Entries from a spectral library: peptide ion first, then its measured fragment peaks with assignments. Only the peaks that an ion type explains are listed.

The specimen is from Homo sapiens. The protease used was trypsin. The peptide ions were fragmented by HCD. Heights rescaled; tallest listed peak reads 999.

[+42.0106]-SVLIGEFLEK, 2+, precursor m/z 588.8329
-----
120.081(78) [Imm-F]
129.103(39) [y1-H2O]
130.087(28) [y1-NH3]
147.113(63) [y1]
171.113(23) [int. IG]
185.165(52) [int. VL-CO]
187.072(32) [int. GE]
199.181(106) [int. LI-CO]
201.125(24) [a2]
211.108(681) [b2-H2O]
213.161(43) [int. VL]
227.176(38) [int. LI]
229.119(456) [b2]
233.165(27) [int. FL-CO]
243.135(22) [int. LE]
258.145(106) [y2-H2O]
261.161(32) [int. FL]
276.156(135) [y2]
277.119(27) [int. EF]
300.156(54) [int. IGE]
314.208(156) [a3]
324.192(14) [b3-H2O]
334.141(185) [int. GEF]
342.203(579) [b3]
389.240(117) [y3]
390.203(44) [int. EFL]
413.241(16) [int. LIGE]
447.225(125) [int. IGEF]
455.288(51) [b4]
512.311(20) [b5]
536.310(189) [y4]
641.348(13) [b6]
665.354(68) [y5]
704.365(21) [y6-H2O]
722.374(999) [y6]
817.449(20) [y7-H2O]
835.458(655) [y7]
948.542(209) [y8]
-----
ID confidence: very high, 99%

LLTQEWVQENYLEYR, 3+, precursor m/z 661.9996
-----
136.077(659) [Imm-Y]
159.092(164) [Imm-W]
175.119(210) [y1]
199.181(536) [a2]
227.177(263) [b2]
230.115(195) [int. TQ]
258.109(155) [int. QE]
338.183(778) [y2]
359.156(220) [int. TQE]
467.227(938) [y3]
548.760(181) [y8-H2O++]
580.313(999) [y4]
585.334(141) [b5]
743.378(684) [y5]
753.389(199) [b6-H2O]
771.400(190) [b6]
857.415(800) [y6]
969.435(225) [y7-NH3]
986.463(900) [y7]
1114.530(192) [y8]
-----
ID confidence: very high, 99%

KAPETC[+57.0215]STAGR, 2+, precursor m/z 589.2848
-----
141.102(52) [int. AP-CO]
158.093(25) [y1-NH3]
169.097(32) [int. AP]
175.119(158) [y1]
182.129(73) [b2-H2O]
183.113(46) [b2-NH3]
199.108(266) [int. PE-CO]
200.139(96) [b2]
227.103(308) [int. PE]
232.141(27) [y2]
298.140(22) [int. APE]
303.178(49) [y3]
328.151(89) [int. PET]
376.671(33) [y7++]
399.185(21) [int. APET]
404.225(75) [y4]
474.231(141) [y5-NH3]
480.714(292) [y9-H2O++]
489.719(876) [y9++]
491.257(184) [y5]
516.232(15) [y10-H2O++]
525.239(49) [y10++]
575.213(18) [int. PETC[+57.0215]S]
651.288(227) [y6]
734.324(28) [y7-H2O]
752.337(734) [y7]
863.369(66) [y8-H2O]
881.379(391) [y8]
960.419(42) [y9-H2O]
978.432(999) [y9]
1031.455(28) [y10-H2O]
1049.469(329) [y10]
-----
ID confidence: very high, 99%